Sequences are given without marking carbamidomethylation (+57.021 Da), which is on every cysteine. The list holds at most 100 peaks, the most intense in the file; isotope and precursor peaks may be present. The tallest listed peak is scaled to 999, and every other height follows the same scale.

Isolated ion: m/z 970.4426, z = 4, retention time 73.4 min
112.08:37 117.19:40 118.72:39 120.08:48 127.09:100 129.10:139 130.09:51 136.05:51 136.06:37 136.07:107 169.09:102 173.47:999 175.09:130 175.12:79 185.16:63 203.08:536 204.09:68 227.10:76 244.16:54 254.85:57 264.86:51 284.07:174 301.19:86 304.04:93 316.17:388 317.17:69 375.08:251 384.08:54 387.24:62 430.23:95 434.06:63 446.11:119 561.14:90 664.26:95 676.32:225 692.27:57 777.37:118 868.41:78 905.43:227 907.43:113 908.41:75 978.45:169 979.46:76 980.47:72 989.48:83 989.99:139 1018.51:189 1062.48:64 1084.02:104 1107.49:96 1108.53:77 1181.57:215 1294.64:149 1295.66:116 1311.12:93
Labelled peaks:
m/z 175.12: y1+
m/z 676.32: y6+
m/z 777.37: y7+
m/z 905.43: y8+
m/z 1018.51: y9+
m/z 1181.57: y10+
m/z 989.48: y17++
m/z 203.08: b2+
m/z 316.17: b3+
m/z 175.09: a2+
m/z 664.26: internal PSS[+79.9663]PSK
m/z 136.07: immonium Y
m/z 204.09: b2+ isotope
m/z 317.17: b3+ isotope
Candidate peptides:
  AMIVPSS[+79.9663]PSKTPEEVST[+79.9663]PAEEEKLYLQTPTSSER, very low
  AMIVPSS[+79.9663]PSKT[+79.9663]PEEVSTPAEEEKLYLQTPTSSER, very low
  AMIVPSS[+79.9663]PSKTPEEVS[+79.9663]TPAEEEKLYLQTPTSSER, very low
  AMIVPSSPSKT[+79.9663]PEEVST[+79.9663]PAEEEKLYLQTPTSSER, very low
The peaks do not settle the modification site.

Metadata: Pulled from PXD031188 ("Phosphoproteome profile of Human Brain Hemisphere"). The sample was prepared from Homo sapiens. The sample was digested using trypsin. Instrument: Orbitrap Fusion; fragmentation: HCD.